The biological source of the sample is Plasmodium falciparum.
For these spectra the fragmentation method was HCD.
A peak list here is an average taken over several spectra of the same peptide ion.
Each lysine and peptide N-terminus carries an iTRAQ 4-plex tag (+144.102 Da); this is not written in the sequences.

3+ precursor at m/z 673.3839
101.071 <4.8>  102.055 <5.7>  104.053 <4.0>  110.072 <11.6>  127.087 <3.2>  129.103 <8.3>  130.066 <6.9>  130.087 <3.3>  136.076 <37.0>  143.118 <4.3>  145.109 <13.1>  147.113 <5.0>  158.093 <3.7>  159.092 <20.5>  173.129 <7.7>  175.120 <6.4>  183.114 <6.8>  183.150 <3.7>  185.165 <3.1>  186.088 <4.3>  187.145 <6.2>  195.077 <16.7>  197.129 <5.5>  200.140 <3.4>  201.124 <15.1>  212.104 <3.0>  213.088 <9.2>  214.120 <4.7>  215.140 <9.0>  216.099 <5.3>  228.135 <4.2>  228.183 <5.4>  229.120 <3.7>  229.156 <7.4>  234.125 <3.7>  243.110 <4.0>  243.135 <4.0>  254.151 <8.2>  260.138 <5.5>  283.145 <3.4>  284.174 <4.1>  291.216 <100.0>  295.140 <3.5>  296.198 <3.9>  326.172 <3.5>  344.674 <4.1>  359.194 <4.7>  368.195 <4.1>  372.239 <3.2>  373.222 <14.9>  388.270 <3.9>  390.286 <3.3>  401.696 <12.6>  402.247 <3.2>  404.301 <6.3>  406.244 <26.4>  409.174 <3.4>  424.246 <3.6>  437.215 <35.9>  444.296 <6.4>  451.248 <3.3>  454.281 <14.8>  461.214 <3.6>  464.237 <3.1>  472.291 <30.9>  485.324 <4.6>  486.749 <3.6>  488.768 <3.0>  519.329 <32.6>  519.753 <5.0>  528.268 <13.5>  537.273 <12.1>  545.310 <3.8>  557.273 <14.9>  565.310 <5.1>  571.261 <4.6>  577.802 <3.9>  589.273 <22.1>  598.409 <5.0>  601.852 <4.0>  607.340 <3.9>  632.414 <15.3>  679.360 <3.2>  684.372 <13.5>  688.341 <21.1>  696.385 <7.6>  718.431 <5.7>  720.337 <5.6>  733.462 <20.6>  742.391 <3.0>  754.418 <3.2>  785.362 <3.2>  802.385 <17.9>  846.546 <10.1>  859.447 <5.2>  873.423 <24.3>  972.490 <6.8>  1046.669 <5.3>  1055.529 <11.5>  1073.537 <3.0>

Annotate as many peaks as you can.
y(1) = 291.216; y(3) = 519.329; y(2) = 406.244; b(7) = 873.423; b(4) = 589.273; b(5) = 688.341; y(5) = 733.462; b(6) = 802.385; y(4) = 632.414; intact tag = 145.109; b(9)-H2O = 1055.529; y(6) = 846.546; b(8) = 972.490; b(1) = 260.138; y(8) = 1046.669; immonium Q = 101.071; b(4)-H2O = 571.261; b(3) = 461.214; b(6)-NH3 = 785.362; b(9) = 1073.537

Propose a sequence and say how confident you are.
DNSQVNAVTVLTLLDK - high, 99%

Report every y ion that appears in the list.
y1, y2, y3, y4, y5, y6 and y8.

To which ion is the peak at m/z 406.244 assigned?
m/z 406.244 = y(2); the last 2 residues (DK), charge 1+.

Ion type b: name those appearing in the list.
b1, b3, b4, b5, b6, b7, b8 and b9.